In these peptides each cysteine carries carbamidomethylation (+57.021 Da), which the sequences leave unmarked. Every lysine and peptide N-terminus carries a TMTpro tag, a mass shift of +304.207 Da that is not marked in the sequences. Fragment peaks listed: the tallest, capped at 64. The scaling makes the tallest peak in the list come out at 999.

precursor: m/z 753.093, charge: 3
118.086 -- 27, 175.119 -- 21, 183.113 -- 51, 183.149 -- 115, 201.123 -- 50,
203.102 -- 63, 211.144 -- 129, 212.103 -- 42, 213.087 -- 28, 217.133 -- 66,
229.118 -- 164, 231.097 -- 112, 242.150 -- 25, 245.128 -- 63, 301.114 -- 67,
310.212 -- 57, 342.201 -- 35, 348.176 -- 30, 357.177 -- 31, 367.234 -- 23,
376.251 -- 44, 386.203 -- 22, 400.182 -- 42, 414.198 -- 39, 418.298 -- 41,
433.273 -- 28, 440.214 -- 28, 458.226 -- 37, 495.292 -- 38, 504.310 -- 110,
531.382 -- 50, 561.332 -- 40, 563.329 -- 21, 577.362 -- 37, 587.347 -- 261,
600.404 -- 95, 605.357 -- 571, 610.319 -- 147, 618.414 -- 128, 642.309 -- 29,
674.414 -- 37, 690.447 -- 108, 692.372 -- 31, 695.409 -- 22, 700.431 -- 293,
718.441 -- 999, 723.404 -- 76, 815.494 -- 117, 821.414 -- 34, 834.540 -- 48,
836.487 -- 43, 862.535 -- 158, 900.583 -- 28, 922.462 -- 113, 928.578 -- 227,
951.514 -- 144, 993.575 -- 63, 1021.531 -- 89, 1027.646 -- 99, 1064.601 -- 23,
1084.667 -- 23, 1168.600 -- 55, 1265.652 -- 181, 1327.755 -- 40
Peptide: AGATIPLVGQDIIDLQTEV
P(correct): 99%
Modifications: only the fixed ones
Formula: C94[13C]7H170N22[15N]2O33
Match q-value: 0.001
Source protein: Adhesion G protein-coupled receptor B1 (Adgrb1, C0HL12)
Residues: 1559-1577
Residues whose order the peaks leave open: Q10-D11, I12-Q16, T17-E18
Peak annotations:
118.086: y1
183.149: int IP-CO
203.102: int TE-CO
211.144: int IP
213.087: int TE-H2O
229.118: y2-H2O
231.097: int TE
242.150: int LQ
301.114: int GQD
310.212: int PLV
342.201: int DII
348.176: y3
357.177: int QDI
367.234: int PLVG
376.251: b1
400.182: int VGQD
414.198: int GQDI
433.273: b2
458.226: y4-H2O
495.292: int PLVGQ
504.310: b3
577.362: a4
587.347: b4-H2O
605.357: b4
610.319: int PLVGQD
690.447: a5
700.431: b5-H2O
718.441: b5
815.494: b6
900.583: a7
928.578: b7
1027.646: b8
1084.667: b9
1327.755: b11

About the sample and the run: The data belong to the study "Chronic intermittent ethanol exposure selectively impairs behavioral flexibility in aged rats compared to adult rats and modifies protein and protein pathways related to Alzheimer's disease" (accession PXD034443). Biological source: Rattus norvegicus. Sample details: material: hippocampus; time: young adult (8 weeks old at start); tmt mix: ethanol gavage and water gavage rats; fraction: 23. Proteolysis was carried out with trypsin. MS used: Q Exactive HF.